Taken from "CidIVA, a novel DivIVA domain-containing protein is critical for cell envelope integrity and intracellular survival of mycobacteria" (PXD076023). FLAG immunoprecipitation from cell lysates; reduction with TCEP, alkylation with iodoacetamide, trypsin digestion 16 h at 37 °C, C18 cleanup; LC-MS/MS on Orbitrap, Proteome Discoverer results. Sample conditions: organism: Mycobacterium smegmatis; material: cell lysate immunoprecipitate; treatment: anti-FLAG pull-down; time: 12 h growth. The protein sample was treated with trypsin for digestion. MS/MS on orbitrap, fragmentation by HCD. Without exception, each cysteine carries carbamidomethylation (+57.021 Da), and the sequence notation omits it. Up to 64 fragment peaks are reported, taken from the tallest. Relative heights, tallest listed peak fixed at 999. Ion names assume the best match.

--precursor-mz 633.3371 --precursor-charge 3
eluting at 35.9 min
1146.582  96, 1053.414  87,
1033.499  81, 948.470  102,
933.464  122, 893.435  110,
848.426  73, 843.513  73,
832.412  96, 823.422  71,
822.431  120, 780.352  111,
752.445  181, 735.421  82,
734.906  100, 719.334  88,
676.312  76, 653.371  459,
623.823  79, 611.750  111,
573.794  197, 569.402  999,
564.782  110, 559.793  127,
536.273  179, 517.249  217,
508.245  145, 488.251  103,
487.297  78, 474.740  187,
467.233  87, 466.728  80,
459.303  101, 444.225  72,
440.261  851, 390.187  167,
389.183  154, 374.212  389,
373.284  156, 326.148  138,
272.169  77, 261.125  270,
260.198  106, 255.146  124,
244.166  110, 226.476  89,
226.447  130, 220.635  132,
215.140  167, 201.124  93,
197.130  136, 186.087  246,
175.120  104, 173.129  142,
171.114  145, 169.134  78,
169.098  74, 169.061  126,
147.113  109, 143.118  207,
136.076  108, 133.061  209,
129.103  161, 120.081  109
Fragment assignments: 175.12 y1+ +R; 272.17 y2+ +P; 440.26 y4+ +PA; 220.64 y4++; 653.37 y6+ +NV; 752.45 y7+ +V; 734.91 y13++; 186.09 b2+ +GQ; 466.73 b8++; 1033.50 b9+ +T; 517.25 b9++; 1146.58 b10+ +L; 573.79 b10++; 255.15 y2-NH3+; 735.42 y7-NH3+; 169.06 b2-NH3+; 508.25 b9-H2O++; 564.78 b10-H2O++; 120.08 Imm-F; 467.23 b8++ isotope
Peptide: GQFPHHLDTLVNVPAPR
Estimated probability: 99%
Modifications: none | Chemical formula: C86H132N26O23 | Calculated mass: 1896.9959 Da | Precursor error: -3.4 ppm | Cleavages seen: 9 of 16 | Measured neutral mass: 1896.989 Da | Order taken from the database: G1-Q2, F3-P4, H5-D8, N12-V13, P14-A15